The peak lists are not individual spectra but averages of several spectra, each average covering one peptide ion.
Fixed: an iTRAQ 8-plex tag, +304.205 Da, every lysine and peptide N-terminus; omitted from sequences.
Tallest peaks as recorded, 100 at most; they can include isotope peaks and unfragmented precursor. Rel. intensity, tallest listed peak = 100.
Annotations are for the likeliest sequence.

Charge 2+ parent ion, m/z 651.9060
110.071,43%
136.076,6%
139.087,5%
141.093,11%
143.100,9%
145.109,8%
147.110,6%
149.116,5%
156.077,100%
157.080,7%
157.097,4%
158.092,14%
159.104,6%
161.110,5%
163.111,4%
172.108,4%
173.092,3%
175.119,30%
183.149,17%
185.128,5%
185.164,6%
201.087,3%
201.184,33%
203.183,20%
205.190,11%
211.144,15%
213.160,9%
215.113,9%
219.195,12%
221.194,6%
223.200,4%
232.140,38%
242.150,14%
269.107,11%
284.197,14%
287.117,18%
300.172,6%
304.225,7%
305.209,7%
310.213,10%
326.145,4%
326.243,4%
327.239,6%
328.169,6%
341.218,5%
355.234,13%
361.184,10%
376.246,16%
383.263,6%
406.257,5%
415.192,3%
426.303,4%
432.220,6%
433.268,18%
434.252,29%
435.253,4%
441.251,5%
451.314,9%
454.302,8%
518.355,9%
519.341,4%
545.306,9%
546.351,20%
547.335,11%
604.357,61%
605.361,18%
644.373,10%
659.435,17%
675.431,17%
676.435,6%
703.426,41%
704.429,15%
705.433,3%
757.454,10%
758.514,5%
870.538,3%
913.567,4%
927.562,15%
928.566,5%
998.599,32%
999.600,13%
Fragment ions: y1 175.119 | y2 232.140 | y3 361.184 | y4 432.220 | y5 545.306 | y6 644.373 | y7 757.454 | y8 870.538 | y9 927.562 | b1 376.246 | b2 433.268 | b3 546.351 | b4 659.435 | b5 758.514 | y1-NH3 158.092 | y2-NH3 215.113 | y4-NH3 415.192 | a3 518.355 | internal-GII 284.197 | internal-IIV 326.243 | internal-GIIV 383.263 | cleaved tag 305.209 | y9 iso1 928.566
Top hit: AGIIVLAEGR
Estimated confidence: near certain
PTMs: only the fixed ones | Monoisotopic mass: 1301.7974 Da | Intensity explained: 27% | Residues the ladder does not order: none

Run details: Sample species: Arabidopsis thaliana. Frag. method: HCD.